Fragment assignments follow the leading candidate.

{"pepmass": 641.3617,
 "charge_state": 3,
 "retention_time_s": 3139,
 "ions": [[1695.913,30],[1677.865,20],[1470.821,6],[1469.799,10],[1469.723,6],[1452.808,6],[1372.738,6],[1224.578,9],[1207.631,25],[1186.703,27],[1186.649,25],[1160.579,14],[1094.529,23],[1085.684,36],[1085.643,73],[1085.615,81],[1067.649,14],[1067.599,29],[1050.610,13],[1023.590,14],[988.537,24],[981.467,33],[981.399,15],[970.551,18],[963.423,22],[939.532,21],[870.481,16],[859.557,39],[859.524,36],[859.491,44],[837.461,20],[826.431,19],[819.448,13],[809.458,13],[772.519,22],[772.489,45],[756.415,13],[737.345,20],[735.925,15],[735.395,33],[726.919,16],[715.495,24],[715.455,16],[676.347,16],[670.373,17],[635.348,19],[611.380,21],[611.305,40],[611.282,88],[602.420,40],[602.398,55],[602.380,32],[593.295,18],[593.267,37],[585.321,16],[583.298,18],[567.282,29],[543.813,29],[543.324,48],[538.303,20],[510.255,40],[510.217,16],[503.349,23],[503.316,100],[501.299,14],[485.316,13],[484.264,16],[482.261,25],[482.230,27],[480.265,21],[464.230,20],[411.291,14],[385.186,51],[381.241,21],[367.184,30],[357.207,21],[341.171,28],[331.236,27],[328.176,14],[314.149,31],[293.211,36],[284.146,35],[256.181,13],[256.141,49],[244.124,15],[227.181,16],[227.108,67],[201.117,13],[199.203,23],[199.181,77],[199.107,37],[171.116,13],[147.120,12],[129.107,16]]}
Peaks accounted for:
mz,ion
331.24,y3 +ALK
503.32,y5 +TA
602.38,y6 +V
715.46,y7 +L
772.49,y8 +G
859.52,y9 +S
988.54,y10 +E
1085.62,y11 +P
543.32,y11^2+
1186.65,y12 +T
1372.74,y13 +W
1469.80,y14 +P
735.40,y14^2+
1695.91,y16 +PE
227.18,b2 +LI
837.46,b7
1207.63,b11
485.32,y5-H2O
970.55,y10-H2O
1067.60,y11-H2O
585.32,y12-NH3^2+
1452.81,y14-NH3
726.92,y14-NH3^2+
1677.87,y16-H2O
819.45,b7-H2O
199.18,a2
809.46,a7
635.35,precursor-H2O^3+
244.12,internal-TAA
357.21,internal-SGLV
385.19,internal-PWT
583.30,internal-PESGLV
611.28,internal-PEPWT
1470.82,y14 13C
Suggested sequence: LIPEPWTPESGLVTAALK
How sure: 50%
Alternative assignments: LLPEPWTPESGLVTAALK 50%

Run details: Organisms in this study: Arabidopsis thaliana and Zea mays. Proteins were subjected to digestion with trypsin. The data come from TripleTOF 5600.